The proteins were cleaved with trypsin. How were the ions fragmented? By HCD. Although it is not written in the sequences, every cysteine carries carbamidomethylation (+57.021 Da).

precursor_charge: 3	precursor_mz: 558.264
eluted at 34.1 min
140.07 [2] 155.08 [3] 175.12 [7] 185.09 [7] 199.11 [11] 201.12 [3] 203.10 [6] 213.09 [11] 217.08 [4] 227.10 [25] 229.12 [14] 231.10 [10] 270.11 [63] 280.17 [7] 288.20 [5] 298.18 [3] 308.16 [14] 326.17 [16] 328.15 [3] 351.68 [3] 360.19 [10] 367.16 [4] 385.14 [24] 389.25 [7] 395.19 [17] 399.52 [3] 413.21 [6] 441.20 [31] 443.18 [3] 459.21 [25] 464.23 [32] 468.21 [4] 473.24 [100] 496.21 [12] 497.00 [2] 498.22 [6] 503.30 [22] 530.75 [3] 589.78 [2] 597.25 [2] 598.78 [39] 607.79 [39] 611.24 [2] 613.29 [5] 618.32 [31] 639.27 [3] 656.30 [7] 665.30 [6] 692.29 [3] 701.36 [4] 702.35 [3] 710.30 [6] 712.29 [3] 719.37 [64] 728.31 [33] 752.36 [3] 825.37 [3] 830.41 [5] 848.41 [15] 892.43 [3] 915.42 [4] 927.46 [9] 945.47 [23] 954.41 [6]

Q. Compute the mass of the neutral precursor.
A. The value is 1671.770 Da, the product of (m/z − 1.00728) and 3.

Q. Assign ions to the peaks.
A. 175.12 is y_1+ +R | 288.20 is y_2+ +I | 389.25 is y_3+ +T | 503.30 is y_4+ +N | 618.32 is y_5+ +N(+0.98) | 719.37 is y_6+ +T | 360.19 is y_6++ | 848.41 is y_7+ +E | 945.47 is y_8+ +P | 473.24 is y_8++ | 530.75 is y_9++ +D | 607.79 is y_11++ +PG | 665.30 is y_12++ +D | 231.10 is b_2+ +ET | 459.21 is b_4+ +LD | 613.29 is b_6+ +PG | 728.31 is b_7+ +D | 825.37 is b_8+ +P | 954.41 is b_9+ +E | 701.36 is y_6-H2O+ | 702.35 is y_6-NH3+ | 351.68 is y_6-NH3++ | 830.41 is y_7-H2O+ | 927.46 is y_8-H2O+ | 464.23 is y_8-H2O++ | 598.78 is y_11-H2O++ | 656.30 is y_12-H2O++ | 213.09 is b_2-H2O+ | 326.17 is b_3-H2O+ | 441.20 is b_4-H2O+ | 710.30 is b_7-H2O+ | 203.10 is a_2+ | 155.08 is internal-PG | 199.11 is internal-PE-CO | 201.12 is internal-LD-CO | 217.08 is internal-TN(+0.98) | 227.10 is internal-PE | 229.12 is internal-LD | 270.11 is internal-DPG | 328.15 is internal-PET | 367.16 is internal-PGDP | 385.14 is internal-DPGD | 496.21 is internal-PGDPE | 597.25 is internal-PGDPET

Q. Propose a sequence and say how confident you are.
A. {"ETLDPGDPETN(+0.98)NTIR": "98%"}

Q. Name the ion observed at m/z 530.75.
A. The signal at m/z 530.75 is annotated y_9++: the last 9 residues (DPETNNTIR), charge 2+.

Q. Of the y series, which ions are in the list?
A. y1, y2, y3, y4, y5, y6, y7, y8, y9, y11 and y12.